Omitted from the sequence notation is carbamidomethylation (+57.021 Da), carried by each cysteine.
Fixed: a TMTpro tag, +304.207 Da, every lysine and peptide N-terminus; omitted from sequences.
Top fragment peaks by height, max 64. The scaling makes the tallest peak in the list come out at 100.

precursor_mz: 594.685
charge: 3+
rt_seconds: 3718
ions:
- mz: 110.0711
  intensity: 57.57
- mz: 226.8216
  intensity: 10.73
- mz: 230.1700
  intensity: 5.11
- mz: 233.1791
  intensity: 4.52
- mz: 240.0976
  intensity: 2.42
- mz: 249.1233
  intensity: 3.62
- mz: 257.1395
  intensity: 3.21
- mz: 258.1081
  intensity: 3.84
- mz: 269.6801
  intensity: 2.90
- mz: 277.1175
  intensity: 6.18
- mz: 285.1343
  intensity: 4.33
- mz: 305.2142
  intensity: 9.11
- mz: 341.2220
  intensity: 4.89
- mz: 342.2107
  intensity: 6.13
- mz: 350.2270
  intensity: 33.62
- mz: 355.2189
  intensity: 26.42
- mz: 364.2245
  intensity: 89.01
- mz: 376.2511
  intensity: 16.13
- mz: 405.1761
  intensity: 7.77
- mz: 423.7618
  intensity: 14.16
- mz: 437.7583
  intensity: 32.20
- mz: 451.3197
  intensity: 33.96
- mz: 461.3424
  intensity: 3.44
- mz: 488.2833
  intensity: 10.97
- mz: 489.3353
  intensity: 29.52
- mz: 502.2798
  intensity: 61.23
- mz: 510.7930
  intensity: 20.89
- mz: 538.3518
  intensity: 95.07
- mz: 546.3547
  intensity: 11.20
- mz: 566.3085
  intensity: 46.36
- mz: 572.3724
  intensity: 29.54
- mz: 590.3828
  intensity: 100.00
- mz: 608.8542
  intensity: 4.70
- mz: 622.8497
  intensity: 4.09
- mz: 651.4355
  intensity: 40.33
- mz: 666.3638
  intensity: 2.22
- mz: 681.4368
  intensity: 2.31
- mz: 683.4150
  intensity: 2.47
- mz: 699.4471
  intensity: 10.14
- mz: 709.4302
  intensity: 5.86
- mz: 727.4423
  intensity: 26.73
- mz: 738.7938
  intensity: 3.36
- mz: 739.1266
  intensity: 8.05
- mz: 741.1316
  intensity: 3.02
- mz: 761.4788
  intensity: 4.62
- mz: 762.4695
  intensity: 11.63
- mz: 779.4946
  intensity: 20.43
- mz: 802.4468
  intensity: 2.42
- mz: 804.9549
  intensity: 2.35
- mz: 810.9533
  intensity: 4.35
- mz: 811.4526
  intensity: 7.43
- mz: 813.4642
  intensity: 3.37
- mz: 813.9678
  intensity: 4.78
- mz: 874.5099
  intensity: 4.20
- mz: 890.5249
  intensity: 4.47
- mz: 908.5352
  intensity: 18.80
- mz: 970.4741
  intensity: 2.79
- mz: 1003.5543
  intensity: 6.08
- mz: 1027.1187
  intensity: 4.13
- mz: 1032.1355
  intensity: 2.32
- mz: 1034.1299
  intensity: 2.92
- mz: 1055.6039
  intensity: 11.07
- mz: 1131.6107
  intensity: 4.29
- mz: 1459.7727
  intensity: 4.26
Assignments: y_1 +K at 451.3197, y_2 +S at 538.3518, y_2++ at 269.6801, y_3 +I at 651.4355, y_4 +Q at 779.4946, y_5 +E at 908.5352, y_6 +F at 1055.6039, b_1 +A at 376.2511, b_2 +L at 489.3353, b_3 +T at 590.3828, b_4 +H at 727.4423, b_4++ at 364.2245, b_5 +F at 874.5099, b_5++ at 437.7583, b_6 +E at 1003.5543, b_6++ at 502.2798, b_7 +Q at 1131.6107, b_7++ at 566.3085, b_8++ +I at 622.8497, b_9++ +S at 666.3638, y_4-H2O at 761.4788, y_4-NH3 at 762.4695, y_5-H2O at 890.5249, b_3-H2O at 572.3724, b_4-H2O at 709.4302, b_4-H2O++ at 355.2189, a_2 at 461.3424, a_4 at 699.4471, int(EQ-H2O) at 240.0976, int(FE-CO) at 249.1233, int(HF-CO) at 257.1395, int(EQ) at 258.1081, int(FE) at 277.1175, int(HF) at 285.1343, int(FEQ) at 405.1761, H immonium at 110.0711, tag ion at 305.2142
Best match: ALTHFEQISK, 99%
Calculated monoisotopic mass: 1781.0333 Da; Share of listed intensity explained: 82%; Protein match: Aspartyl/glutamyl-tRNA(Asn/Gln) amidotransferase subunit C (gatC, Q6MRL8); Measured neutral mass: 1781.033 Da

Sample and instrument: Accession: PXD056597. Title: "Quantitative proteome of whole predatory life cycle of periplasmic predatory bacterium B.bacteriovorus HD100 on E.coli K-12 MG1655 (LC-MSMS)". The biological material was derived from Bdellovibrio bacteriovorus HD100. Conditions of this sample: strain: HD100 and K-12 MG1655; material: cell pellet; genotype: wild type; medium: Ca/HEPES buffer. Peptides were produced with trypsin as the protease. Spectra were acquired on Orbitrap Fusion Lumos.